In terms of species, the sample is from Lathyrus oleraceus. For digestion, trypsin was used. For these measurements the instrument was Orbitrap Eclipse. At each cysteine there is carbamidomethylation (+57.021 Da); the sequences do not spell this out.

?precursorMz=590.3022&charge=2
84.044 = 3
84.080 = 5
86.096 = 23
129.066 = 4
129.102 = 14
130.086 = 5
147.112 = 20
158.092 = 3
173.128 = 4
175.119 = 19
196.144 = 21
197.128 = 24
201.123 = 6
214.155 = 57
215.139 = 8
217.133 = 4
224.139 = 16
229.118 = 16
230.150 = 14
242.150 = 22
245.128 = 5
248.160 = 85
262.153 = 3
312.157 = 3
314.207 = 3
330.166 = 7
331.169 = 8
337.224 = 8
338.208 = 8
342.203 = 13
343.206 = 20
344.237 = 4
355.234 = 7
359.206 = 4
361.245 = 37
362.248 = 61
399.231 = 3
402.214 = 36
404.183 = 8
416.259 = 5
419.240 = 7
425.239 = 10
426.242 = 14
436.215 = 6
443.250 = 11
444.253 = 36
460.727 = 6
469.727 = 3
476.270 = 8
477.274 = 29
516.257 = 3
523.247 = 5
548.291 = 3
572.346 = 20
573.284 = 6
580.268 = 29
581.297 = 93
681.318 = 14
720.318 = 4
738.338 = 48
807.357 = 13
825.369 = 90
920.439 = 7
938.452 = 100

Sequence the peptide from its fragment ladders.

Given a precursor m/z of 590.3022 and a charge of 2+, the neutral mass equals 1178.590 Da.

Reading the y ions from the C-terminus, with water plus a proton (19.018) as the start:
y1 175.119: +156.101 = R
y2 262.153: +87.034 = S
y4 436.215: +174.062 = tentatively S + S
y5 523.247: +87.032 = S
y6 580.268: +57.021 = G
y7 681.318: +101.050 = T
y8 738.338: +57.020 = G
y9 825.369: +87.031 = S
y10 938.452: +113.083 = L/I
What is left from the last y ion to MH+: 241.15 = a gap that fits L/I + Q (order open)

Take a proton (1.007) as the start and read the b series from the N-terminus:
b2 242.150: +241.143 = a gap that fits L/I + Q (order open)
b3 355.234: +113.084 = L/I

From these steps alone: (241.143 Da)LSGTGS(174.062 Da)SR. I and L are not distinguished.

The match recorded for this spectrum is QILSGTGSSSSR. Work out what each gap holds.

QI weighs 241.143, for the gap of 241.143.
SS weighs 174.064, for the gap of 174.062.
Whole peptide: calculated 1178.589 Da, measured 1178.590.

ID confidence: 99%
Interpreted peaks: 84.044 = Imm-Q-NH3, 86.096 = Imm-L/I, 158.092 = y1-NH3, 173.128 = internal LS-CO, 175.119 = y1, 201.123 = internal LS, 214.155 = a2, 224.139 = b2-H2O, 242.150 = b2, 245.128 = y2-NH3, 262.153 = y2, 314.207 = internal ILS, 331.169 = y3-H2O, 337.224 = b3-H2O, 338.208 = b3-NH3, 355.234 = b3, 404.183 = y9-H2O++, 425.239 = b4-NH3, 436.215 = y4, 460.727 = y10-H2O++, 469.727 = y10++, 523.247 = y5, 580.268 = y6, 581.297 = prec-H2O++, 681.318 = y7, 738.338 = y8, 807.357 = y9-H2O, 825.369 = y9, 920.439 = y10-H2O, 938.452 = y10